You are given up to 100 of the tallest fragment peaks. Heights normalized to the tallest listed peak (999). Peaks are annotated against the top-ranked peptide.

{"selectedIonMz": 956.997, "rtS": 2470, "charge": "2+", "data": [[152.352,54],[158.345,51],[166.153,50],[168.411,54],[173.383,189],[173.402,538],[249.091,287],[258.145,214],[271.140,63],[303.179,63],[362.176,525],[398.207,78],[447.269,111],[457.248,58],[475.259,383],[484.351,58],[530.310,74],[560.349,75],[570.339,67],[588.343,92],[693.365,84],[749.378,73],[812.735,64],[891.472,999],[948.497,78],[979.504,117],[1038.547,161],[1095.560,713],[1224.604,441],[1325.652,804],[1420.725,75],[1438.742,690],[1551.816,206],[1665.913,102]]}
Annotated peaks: y3 +AGR = 303.179, y6 +GGL = 530.310, y7 +Y = 693.365, y9 +PT = 891.472, y10 +F = 1038.547, y11 +G = 1095.560, y12 +E = 1224.604, y13 +T = 1325.652, y14 +L = 1438.742, y15 +I = 1551.816, b2 +TM[Oxidation] = 249.091, b3 +L = 362.176, b4 +I = 475.259, b5 +L = 588.343, y14-H2O = 1420.725, b4-H2O = 457.248, b5-H2O = 570.339, a5 = 560.349, prec-NH3 2+ = 948.497
What it could be: {"TM[Oxidation]LILTEGFPTYGGLAGR": "99%"}
Modifications: oxidation on M2
Chemical formula: C86H137N21O26S
Theoretical neutral mass: 1911.9764 Da
Share of listed intensity explained: 76%
Bond coverage: 11 of 17
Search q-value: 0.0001
Precursor neutral mass: 1911.979 Da
Order not shown by the fragments: T1-M2, P10-T11, G13-L15, A16-R18

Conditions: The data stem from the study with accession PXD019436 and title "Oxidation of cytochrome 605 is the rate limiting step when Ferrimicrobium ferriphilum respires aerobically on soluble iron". Species sampled: Ferrimicrobium acidiphilum DSM 19497. Sample conditions: run type: fraction series; strain: DSM 19497; material: cells; fraction: basic reverse phase fraction 04. Digestion protease: trypsin. The spectra come from Orbitrap Fusion, and fragmentation was by HCD.